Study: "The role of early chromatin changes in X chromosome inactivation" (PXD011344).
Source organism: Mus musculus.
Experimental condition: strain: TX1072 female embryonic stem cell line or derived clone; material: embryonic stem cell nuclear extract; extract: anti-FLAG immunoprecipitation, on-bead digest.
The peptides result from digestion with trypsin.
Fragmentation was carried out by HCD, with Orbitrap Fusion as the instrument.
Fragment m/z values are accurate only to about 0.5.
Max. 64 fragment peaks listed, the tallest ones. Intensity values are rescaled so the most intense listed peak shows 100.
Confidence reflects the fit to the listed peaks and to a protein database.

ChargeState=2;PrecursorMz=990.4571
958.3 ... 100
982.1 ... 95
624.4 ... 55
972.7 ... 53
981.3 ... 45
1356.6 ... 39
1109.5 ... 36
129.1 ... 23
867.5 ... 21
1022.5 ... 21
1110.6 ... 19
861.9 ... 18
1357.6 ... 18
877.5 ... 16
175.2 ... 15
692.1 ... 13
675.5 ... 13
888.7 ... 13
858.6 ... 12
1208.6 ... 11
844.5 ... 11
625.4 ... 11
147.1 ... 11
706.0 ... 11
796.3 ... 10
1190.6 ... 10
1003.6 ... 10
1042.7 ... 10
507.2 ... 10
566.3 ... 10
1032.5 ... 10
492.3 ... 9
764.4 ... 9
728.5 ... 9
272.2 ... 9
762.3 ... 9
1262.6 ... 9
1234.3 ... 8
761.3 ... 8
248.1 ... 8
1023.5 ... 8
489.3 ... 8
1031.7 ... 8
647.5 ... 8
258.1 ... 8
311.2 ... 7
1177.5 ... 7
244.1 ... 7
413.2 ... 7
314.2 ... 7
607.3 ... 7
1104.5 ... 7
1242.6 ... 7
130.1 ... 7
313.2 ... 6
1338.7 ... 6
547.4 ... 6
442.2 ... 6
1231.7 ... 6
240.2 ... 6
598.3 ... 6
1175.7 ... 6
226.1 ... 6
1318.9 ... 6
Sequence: RAPSPDGFSPYSPEETSR
Confidence: 90%
Chemical formula: C85H126N24O31 | Matched intensity: 25% | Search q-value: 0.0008 | Protein's organism: Mus musculus | Neutral mass: 1978.900 Da
Peak identities: 129.1 [a1+]; 175.2 [y1+]; 244.1 [y2-H2O+]; 492.3 [y4+ or b5-NH3+]; 607.3 [b6-NH3+]; 624.4 [b6+]; 625.4 [b6+ isotope]; 981.3 [precursor-H2O++]; 1175.7 [b11+]; 1262.6 [b12+]; 1338.7 [y12-H2O+]; 1356.6 [y12+]; 1357.6 [y12+ isotope]